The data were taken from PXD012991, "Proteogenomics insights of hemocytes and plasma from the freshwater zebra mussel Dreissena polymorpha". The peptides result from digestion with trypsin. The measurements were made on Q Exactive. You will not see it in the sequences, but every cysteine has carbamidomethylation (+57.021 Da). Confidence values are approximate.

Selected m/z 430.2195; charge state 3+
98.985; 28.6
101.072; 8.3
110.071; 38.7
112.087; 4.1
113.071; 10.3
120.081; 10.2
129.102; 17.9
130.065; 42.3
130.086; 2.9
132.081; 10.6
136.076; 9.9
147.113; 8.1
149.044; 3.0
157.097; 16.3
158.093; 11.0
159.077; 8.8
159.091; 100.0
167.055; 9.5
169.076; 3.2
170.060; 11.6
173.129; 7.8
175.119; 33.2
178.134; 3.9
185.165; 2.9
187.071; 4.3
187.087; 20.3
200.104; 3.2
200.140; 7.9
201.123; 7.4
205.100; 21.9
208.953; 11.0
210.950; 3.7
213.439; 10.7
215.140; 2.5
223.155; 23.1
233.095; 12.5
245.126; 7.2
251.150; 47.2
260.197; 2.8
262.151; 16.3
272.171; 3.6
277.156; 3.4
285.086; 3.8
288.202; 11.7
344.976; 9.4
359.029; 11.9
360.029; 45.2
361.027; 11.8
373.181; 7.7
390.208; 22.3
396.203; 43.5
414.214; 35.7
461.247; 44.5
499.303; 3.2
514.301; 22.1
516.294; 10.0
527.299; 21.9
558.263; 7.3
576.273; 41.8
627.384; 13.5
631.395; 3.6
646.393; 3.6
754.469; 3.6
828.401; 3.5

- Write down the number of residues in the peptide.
  10 residues long.

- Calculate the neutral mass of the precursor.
  (m/z − 1.00728) × 3 = 1287.637 Da.

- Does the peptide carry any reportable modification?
  Nope.

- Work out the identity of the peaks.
  y(1) (175.119); y(2) (262.151); y(3) (390.208); y(4) (461.247); y(5) (576.273); b(2) (251.150); b(3) (414.214); b(4) (527.299); b(6) (828.401); y(1)-17 (158.093); y(2)-17 (245.126); y(3)-17 (373.181); y(5)-18 (558.263); b(3)-18 (396.203); a(2) (223.155); a(4) (499.303); internal DA-28 (159.077); internal DA (187.071); internal AQ (200.104); internal LY (277.156); imm(Q) (101.072); imm(H) (110.071); imm(R-17) (112.087); imm(Y) (136.076); imm(W) (159.091)

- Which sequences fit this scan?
  HLYLWDAQSR (99%)

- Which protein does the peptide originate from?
  Echinoderm microtubule-associated protein-like 2 (DPMN_101980, A0A9D4LKE9), residues 575 to 584.

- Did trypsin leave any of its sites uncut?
  Count: 0.